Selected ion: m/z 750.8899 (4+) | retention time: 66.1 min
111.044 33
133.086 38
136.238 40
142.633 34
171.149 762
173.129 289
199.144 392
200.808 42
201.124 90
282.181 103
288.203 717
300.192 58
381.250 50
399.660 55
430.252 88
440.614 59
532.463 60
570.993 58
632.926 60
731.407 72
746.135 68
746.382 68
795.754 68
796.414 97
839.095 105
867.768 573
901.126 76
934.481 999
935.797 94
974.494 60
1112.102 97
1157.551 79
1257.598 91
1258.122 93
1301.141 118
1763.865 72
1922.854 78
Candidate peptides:
1. VVTVSEYYLRPVSQQEFDKNTLDLR picked at isotope +1 (prob. 0.35)
2. VVTVSEYYLRPVSQQ(+0.98)EFDKNTLDLR (prob. 0.30)
3. VVTVSEYYLRPVSQ(+0.98)QEFDKNTLDLR (prob. 0.25)
Source protein: G-patch domain and KOW motifs-containing protein (GPKOW, Q92917)
Location: 281-305
Species: Homo sapiens
Peak labels (first sequence): 288.203 [y2] | 731.407 [y6] | 430.252 [y7 2+] | 795.754 [y19 3+] | 1301.141 [y21 2+] | 867.768 [y21 3+] | 934.481 [y23 3+] | 199.144 [b2] | 300.192 [b3] | 282.181 [b3-H2O] | 381.250 [b4-H2O] | 171.149 [a2] | 746.135 [precursor-H2O 4+] | 746.382 [precursor-NH3 4+] | 173.129 [VT-CO internal] | 201.124 [VT internal]

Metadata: Derived from Homo sapiens. Protease: trypsin. MS2 fragmentation method: HCD.